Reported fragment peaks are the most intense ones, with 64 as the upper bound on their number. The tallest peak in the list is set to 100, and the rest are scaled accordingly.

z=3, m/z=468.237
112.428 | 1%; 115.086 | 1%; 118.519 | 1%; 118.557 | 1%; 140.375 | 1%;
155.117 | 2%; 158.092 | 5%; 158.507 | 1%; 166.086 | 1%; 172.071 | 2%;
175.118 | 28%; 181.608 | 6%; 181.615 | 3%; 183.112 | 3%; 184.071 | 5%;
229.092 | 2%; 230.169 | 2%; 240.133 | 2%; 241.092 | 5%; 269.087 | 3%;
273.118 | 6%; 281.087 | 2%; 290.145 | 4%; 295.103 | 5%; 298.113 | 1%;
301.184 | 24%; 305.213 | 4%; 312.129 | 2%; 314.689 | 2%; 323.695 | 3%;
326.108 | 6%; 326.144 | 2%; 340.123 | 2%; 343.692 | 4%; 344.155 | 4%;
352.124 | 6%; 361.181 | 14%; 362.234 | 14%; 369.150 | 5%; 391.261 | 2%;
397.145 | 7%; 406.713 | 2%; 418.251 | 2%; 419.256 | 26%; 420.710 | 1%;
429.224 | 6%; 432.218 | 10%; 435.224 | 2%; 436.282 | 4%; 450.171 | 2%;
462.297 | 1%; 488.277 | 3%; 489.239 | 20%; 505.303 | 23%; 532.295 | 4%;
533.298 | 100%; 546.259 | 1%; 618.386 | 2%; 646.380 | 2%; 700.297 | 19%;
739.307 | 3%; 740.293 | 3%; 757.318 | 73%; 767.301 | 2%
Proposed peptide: (+304.21)-GGNIGD(-18.01)GGGAADR
Assignment confidence: 85%
Modified residues: a TMTpro tag on the N-terminus and dehydration on D6
Matched intensity: 73%
Backbone bonds with an ion: 11 of 12
Source protein: Transitional endoplasmic reticulum ATPase (VCP, P55072)
Position in protein: 587-599
Species: Homo sapiens
Assignments:
m/z 175.118: y1
m/z 290.145: y2
m/z 361.181: y3
m/z 432.218: y4
m/z 489.239: y5
m/z 546.259: y6
m/z 700.297: y8
m/z 757.318: y9
m/z 362.234: b1
m/z 419.256: b2
m/z 533.298: b3
m/z 646.380: b4
m/z 158.092: y1-NH3
m/z 273.118: y2-NH3
m/z 344.155: y3-NH3
m/z 739.307: y9-H2O
m/z 740.293: y9-NH3
m/z 391.261: a2
m/z 505.303: a3
m/z 618.386: a4
m/z 172.071: GN internal
m/z 269.087: GD(-18.01)GG internal
m/z 305.213: cleaved tag

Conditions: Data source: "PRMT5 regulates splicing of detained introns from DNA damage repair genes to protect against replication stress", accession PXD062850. Organism: Homo sapiens. Sample conditions: material: Merkel cell carcinoma cells. Enzyme: trypsin. The mass spectrometer used was Orbitrap Eclipse, with HCD as the fragmentation method.